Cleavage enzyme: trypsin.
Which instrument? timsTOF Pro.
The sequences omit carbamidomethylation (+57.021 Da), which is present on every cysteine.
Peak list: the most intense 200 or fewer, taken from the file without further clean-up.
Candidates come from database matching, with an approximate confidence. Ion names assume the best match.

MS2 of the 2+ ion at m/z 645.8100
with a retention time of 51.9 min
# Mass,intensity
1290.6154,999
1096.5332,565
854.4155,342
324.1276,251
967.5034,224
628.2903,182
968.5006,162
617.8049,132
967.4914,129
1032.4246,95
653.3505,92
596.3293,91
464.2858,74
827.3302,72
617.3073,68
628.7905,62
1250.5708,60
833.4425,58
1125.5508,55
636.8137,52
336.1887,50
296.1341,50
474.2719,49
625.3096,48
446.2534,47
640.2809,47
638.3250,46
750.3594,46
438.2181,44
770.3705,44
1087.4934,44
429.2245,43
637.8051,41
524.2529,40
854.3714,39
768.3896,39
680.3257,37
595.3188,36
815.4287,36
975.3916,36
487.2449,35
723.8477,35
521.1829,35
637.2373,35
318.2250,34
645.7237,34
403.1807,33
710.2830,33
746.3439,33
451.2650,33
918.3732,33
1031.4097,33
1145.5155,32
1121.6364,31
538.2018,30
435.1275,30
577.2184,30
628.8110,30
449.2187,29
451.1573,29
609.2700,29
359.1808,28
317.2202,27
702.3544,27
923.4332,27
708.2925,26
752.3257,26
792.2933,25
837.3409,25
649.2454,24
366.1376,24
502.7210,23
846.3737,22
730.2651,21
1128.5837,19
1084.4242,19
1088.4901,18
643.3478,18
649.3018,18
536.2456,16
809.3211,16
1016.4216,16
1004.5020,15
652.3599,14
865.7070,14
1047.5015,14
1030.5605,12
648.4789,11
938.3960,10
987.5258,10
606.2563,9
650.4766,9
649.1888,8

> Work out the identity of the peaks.
y3 = 317.2202 | y4 = 464.2858 | y5 = 595.3188 | y6 = 652.3599 | y8 = 854.4155 | y9 = 967.4914 | y10 = 1096.5332 | y11(2+) = 617.3073 | b3 = 324.1276 | b5 = 524.2529 | b8 = 827.3302 | b10 = 1031.4097 | y7-NH3 = 750.3594 | b8-H2O = 809.3211 | a3 = 296.1341 | precursor-H2O(2+) = 636.8137 | precursor = 1290.6154 | internal MFGI = 449.2187

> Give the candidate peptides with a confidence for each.
GHELSN(deam)GMFGIK (prob. 95%)

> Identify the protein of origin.
Large ribosomal subunit protein uL16 (rplP, A5FMZ3), residues 24 to 35.